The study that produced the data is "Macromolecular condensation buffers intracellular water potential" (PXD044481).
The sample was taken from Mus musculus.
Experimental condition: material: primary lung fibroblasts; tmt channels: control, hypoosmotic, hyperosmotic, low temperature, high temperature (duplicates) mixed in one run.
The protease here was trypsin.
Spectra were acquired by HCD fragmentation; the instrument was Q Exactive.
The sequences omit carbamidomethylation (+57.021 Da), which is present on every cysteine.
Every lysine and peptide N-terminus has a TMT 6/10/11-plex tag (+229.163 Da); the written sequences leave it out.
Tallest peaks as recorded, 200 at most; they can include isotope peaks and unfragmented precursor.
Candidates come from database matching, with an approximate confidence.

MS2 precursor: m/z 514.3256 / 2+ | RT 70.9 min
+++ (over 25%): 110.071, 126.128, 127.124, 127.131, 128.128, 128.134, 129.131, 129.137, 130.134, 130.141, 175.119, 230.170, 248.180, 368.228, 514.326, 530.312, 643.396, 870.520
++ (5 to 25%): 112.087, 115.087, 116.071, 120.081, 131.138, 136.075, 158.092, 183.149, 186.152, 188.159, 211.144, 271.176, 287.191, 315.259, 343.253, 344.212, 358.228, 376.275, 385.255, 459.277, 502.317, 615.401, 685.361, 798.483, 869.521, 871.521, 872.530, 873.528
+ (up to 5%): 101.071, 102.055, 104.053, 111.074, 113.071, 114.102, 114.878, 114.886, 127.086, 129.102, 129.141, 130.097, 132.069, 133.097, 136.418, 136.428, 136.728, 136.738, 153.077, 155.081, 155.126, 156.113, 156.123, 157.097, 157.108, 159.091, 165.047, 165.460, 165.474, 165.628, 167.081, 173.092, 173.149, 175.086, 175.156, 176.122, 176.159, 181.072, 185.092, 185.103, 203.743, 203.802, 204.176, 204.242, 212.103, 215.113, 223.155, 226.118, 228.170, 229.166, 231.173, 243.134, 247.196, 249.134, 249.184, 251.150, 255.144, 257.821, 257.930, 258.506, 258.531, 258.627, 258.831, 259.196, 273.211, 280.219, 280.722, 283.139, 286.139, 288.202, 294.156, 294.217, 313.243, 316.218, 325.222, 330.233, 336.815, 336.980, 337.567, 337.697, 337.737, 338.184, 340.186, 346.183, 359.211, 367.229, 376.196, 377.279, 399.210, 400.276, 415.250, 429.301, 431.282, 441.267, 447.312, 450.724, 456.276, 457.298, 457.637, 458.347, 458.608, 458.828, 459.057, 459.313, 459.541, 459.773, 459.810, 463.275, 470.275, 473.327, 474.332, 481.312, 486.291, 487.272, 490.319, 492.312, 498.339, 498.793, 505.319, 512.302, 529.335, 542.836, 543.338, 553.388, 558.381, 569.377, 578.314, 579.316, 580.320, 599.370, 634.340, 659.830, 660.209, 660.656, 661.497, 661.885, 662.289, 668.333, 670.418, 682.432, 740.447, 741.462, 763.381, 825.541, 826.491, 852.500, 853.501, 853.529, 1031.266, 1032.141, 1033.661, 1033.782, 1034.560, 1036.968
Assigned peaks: 112.087: immonium R-NH3 | 126.128: tag reporter | 127.124: tag reporter | 127.131: tag reporter | 128.128: tag reporter | 128.134: tag reporter | 129.131: tag reporter | 129.137: tag reporter | 129.141: tag reporter | 130.134: tag reporter | 130.141: tag reporter | 131.138: tag reporter | 157.108: y1-H2O | 158.092: y1-NH3 | 175.119: y1 | 176.122: y1 M+1 | 230.170: whole tag | 231.173: whole tag M+1 | 259.196: a1 | 271.176: y2-NH3 | 287.191: b1 | 288.202: y2 | 330.233: a2 | 358.228: b2 | 368.228: y3-NH3 | 385.255: y3 | 431.282: a3 | 441.267: b3-H2O | 459.277: b3 | 481.312: y4-NH3 | 498.339: y4 | 502.317: a4 | 505.319: p-H2O^2 | 512.302: b4-H2O | 514.326: p^2 | 530.312: b4 | 569.377: y5 | 615.401: a5 | 643.396: b5 | 670.418: y6 | 740.447: b6 | 741.462: y7 | 825.541: a7 | 853.529: b7
Shortlist:
1) GATALPLR	very high
PTMs: only the fixed ones; Formula: C43[13C]4H83N12[15N]O12; Calculated mass: 1026.6389 Da; Mass error: -2.2 ppm; Matched intensity: 66%